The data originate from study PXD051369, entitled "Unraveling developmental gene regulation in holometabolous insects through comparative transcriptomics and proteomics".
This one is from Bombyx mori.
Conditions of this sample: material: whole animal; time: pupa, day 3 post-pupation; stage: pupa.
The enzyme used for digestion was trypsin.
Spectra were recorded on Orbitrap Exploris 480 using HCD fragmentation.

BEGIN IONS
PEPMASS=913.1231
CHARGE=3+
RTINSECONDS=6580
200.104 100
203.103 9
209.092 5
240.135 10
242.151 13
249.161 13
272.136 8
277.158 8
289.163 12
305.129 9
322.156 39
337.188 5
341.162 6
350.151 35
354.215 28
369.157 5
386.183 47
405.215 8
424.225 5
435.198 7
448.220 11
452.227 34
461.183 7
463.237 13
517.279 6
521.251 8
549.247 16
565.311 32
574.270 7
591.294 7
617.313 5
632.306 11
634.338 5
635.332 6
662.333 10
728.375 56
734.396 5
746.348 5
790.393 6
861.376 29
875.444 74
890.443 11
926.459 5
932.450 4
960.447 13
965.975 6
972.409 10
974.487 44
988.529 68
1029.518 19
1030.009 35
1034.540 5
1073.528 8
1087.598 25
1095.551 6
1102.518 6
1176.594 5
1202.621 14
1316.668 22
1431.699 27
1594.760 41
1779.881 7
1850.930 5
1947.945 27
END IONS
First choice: AQWYLQPAK(cam)YDNDVLFYIYNR
How sure: strong
Other possibilities: none
Mods: carbamidomethylation on K9 | Formula: C130H181N31O35 | Explained intensity: 81% | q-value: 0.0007 | Residues whose order the peaks leave open: A1-Q2, P7-A8, N20-R21
Peak labels: {"b2": 200.104, "int LQ": 242.151, "y2-17": 272.136, "y2": 289.163, "int WY-28": 322.156, "int WY": 350.151, "int PAK(cam)": 354.215, "b3-17": 369.157, "b3": 386.183, "int YLQ": 405.215, "int LFY": 424.225, "y3-17": 435.198, "y3": 452.227, "int WYL": 463.237, "int PAK(cam)Y": 517.279, "a4": 521.251, "b4": 549.247, "y4": 565.311, "int QWYL": 591.294, "int PAK(cam)YD": 632.306, "a5": 634.338, "b5": 662.333, "y5": 728.375, "int PAK(cam)YDN": 746.348, "b6": 790.393, "y6": 875.444, "y13^2": 890.443, "y15-17^2": 965.975, "y15^2": 974.487, "y7": 988.529, "y16-18^2": 1029.518, "y16-17^2": 1030.009, "y8": 1087.598, "y18^2": 1176.594, "y9": 1202.621, "y10": 1316.668, "y11": 1431.699, "y12": 1594.760, "y13": 1779.881}